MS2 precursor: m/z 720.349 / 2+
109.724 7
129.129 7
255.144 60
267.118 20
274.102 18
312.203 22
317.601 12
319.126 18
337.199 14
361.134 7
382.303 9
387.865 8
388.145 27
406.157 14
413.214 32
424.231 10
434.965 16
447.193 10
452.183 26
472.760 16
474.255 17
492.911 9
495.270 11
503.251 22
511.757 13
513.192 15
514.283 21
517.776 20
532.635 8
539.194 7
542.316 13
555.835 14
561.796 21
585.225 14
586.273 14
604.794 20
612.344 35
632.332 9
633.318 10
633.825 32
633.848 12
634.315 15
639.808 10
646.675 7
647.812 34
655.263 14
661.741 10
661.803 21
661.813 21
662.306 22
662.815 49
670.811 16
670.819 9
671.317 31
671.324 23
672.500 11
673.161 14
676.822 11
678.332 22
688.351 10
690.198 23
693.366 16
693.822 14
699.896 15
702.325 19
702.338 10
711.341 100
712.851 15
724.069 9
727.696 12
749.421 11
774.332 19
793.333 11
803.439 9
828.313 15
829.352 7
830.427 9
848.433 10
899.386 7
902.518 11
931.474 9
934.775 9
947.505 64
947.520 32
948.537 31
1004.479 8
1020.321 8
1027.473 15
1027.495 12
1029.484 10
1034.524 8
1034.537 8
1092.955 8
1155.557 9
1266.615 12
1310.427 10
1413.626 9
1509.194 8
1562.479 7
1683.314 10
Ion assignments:
255.144 → y2
319.126 → b4
337.199 → int. HAK
388.145 → b5-H2O
406.157 → b5
413.214 → y4
424.231 → int. HAKS
474.255 → y9++
517.776 → y10++
604.794 → y12++
612.344 → y6
633.318 → y13++
661.803 → b14++
662.306 → b14++ iso1
676.822 → y14++
711.341 → precursor-H2O++
899.386 → b10
947.505 → y9
1027.473 → b11
1034.537 → y10
Top hit: SSGSSSPTHAKSAHV [high]
Mods: none; Molecular formula: C58H94N20O23; Cleavages seen: 11 of 14; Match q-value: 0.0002; Order not fixed by the main ion series: P7-H9, S12-A13

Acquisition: Species of origin: Mus musculus. Sample details: material: cerebellum; extract: endogenous peptide extract. The spectra come from peptides that were not subjected to protease digestion. The data come from timsTOF HT.